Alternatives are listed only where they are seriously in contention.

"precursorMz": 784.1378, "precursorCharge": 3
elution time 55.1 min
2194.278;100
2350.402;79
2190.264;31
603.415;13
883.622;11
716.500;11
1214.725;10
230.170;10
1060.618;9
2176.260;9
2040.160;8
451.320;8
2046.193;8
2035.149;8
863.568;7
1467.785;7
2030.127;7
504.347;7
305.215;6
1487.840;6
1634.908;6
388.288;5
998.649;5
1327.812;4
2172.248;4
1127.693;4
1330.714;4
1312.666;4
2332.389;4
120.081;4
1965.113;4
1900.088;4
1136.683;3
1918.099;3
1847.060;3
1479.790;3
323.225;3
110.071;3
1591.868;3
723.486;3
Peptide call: [TMTpro]-KAVLFC[Carbamidomethyl]LSEDK[TMTpro]K[TMTpro]
Estimated confidence: likely
Could also be: K[TMTpro]AVLFC[Carbamidomethyl]LSEDK[TMTpro]K[TMTpro] (long shot)
Precursor neutral mass: 2349.392 Da
Matched peaks under the best match:
- 451.32: y1
- 883.62: y2
- 998.65: y3
- 1127.69: y4
- 1214.73: y5
- 1327.81: y6
- 1487.84: y7
- 1634.91: y8
- 1847.06: y10
- 1918.10: y11
- 504.35: b2
- 603.42: b3
- 716.50: b4
- 863.57: b5
- 1136.68: b7
- 1467.79: b10
- 1900.09: b11
- 2350.40: precursor
- 120.08: Imm-F
- 305.22: intact tag

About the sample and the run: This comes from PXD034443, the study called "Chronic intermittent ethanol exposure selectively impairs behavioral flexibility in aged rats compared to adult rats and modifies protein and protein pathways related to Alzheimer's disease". Organism: Rattus norvegicus. Recorded for this sample: material: hippocampus; time: young adult (8 weeks old at start); tmt mix: ethanol gavage and water gavage rats; fraction: 14. Digestion enzyme: trypsin. The peptides were measured on Q Exactive HF.